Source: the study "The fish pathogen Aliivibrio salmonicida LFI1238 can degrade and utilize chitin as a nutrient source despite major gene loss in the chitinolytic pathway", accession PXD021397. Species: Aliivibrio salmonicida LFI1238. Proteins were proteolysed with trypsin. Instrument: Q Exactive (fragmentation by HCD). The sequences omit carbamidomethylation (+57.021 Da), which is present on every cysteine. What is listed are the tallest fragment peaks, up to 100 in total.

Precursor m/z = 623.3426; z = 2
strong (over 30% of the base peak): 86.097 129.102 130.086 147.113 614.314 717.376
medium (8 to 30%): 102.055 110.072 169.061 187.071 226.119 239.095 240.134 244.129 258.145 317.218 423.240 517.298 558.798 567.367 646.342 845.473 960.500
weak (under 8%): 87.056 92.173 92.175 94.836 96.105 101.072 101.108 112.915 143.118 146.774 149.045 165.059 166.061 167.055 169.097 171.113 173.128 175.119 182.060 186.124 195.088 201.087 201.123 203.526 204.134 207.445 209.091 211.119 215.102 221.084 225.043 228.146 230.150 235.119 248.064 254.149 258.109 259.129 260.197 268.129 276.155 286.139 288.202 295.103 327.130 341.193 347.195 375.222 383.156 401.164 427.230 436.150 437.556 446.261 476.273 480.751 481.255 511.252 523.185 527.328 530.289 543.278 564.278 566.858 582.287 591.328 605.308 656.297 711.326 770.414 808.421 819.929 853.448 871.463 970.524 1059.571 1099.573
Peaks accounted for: 147.113 (y1 +K), 276.155 (y2 +E), 375.222 (y3 +V), 476.273 (y4 +T), 228.146 (b2 +AR), 527.328 (b5 +VTV), 770.414 (b7 +QD), 871.463 (b8 +T), 970.524 (b9 +V), 1099.573 (b10 +E), 129.102 (y1-18), 130.086 (y1-17), 258.145 (y2-18), 259.129 (y2-17), 211.119 (b2-17), 853.448 (b8-18), 427.230 (b8-18^2), 101.072 (immonium Q), 101.108 (immonium K), 102.055 (immonium E)
Proposed peptide: ARVTVQDTVEK (firm)
Modifications: none
Formula: C52H92N16O19
Calculated monoisotopic mass: 1244.6725 Da
Precursor error: -1.5 ppm
Matched intensity: 35%
Source protein: DNA-directed RNA polymerase subunit omega (rpoZ, B6EPJ3)
Protein positions: 2-12
Order not shown by the fragments: A1-R2, V3-V5, Q6-D7
Likely also present: EGVDKAEAEGLK (2+, m/z 623.32): 187.071 (b2), 260.197 (y2), 286.139 (b3), 317.218 (y3), 401.164 (b4), 446.261 (y4), 517.298 (y5), 646.342 (y6), 717.376 (y7), 845.473 (y8), 960.500 (y9), 1059.571 (y10)